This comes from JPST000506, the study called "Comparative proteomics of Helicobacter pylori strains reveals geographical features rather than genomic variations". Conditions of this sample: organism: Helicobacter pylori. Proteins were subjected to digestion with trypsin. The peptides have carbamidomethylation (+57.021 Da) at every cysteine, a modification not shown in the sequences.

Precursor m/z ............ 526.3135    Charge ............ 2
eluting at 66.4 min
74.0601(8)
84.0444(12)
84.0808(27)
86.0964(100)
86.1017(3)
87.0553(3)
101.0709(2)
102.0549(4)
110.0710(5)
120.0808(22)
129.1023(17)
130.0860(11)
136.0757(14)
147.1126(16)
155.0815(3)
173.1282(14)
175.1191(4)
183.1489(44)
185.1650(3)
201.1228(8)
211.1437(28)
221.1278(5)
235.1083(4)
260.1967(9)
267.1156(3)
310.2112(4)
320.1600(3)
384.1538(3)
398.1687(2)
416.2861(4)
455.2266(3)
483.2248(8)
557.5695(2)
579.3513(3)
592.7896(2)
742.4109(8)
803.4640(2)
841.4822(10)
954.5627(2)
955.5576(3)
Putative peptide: PLVYYGVLK, 0.99
Mods: none | Error: +1.0 ppm | Matched intensity: 73% | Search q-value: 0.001 | Protein: Outer-membrane lipoprotein carrier protein (lolA, O25474) | Protein positions: 51-59 | Species: Helicobacter pylori
Peak labels:
84.08 → K-NH3 immonium
86.10 → L/I immonium
129.10 → y1-H2O
130.09 → y1-NH3
136.08 → Y immonium
147.11 → y1
183.15 → a2
211.14 → b2
260.20 → y2
310.21 → b3
320.16 → internal-YGV
384.15 → internal-YYG
416.29 → y4
483.22 → internal-VYYG
579.35 → y5
742.41 → y6
841.48 → y7
954.56 → y8